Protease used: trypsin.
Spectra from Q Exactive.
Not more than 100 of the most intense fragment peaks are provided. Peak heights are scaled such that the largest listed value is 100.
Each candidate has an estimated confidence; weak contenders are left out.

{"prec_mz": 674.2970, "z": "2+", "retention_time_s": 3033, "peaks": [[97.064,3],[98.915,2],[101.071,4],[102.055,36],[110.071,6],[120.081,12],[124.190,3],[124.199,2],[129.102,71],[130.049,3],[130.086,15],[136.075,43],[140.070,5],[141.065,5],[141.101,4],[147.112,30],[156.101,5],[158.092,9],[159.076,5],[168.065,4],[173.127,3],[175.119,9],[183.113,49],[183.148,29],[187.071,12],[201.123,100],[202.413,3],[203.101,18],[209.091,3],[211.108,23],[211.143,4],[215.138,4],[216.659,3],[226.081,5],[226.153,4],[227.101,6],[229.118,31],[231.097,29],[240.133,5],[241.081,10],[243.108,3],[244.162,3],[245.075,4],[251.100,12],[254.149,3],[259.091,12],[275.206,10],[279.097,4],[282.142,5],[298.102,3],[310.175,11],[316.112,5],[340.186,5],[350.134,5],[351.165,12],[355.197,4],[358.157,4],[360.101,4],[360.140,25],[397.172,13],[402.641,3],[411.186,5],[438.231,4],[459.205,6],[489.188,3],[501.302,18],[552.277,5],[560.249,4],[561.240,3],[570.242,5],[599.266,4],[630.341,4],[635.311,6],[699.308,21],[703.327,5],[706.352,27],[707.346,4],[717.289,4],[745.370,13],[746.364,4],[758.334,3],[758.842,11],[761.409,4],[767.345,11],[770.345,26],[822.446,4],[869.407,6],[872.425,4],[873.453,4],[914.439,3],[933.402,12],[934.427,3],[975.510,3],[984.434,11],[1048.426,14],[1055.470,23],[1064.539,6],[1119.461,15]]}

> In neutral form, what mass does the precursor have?
1346.579 Da, which is the difference m/z − 1.00728 multiplied by 2.

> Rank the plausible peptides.
#1 EVADYAM(+15.99)NQYK | near certain, 99%

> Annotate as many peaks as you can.
  147.11 y1
  310.18 y2
  438.23 y3
  552.28 y4
  699.31 y5
  770.35 y6
  933.40 y7
  1048.43 y8
  1119.46 y9
  560.25 y9++
  229.12 b2
  129.10 y1-H2O
  130.09 y1-NH3
  635.31 y5-CH4SO
  706.35 y6-CH4SO
  869.41 y7-CH4SO
  984.43 y8-CH4SO
  1055.47 y9-CH4SO
  211.11 b2-H2O
  282.14 b3-H2O
  397.17 b4-H2O
  102.06 a1
  201.12 a2
  350.13 internal ADY
  101.07 imm(Q)
  136.08 imm(Y)

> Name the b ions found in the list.
b2.

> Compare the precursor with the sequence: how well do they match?
The m/z calculates to 674.2979, so the error is -1.3 ppm.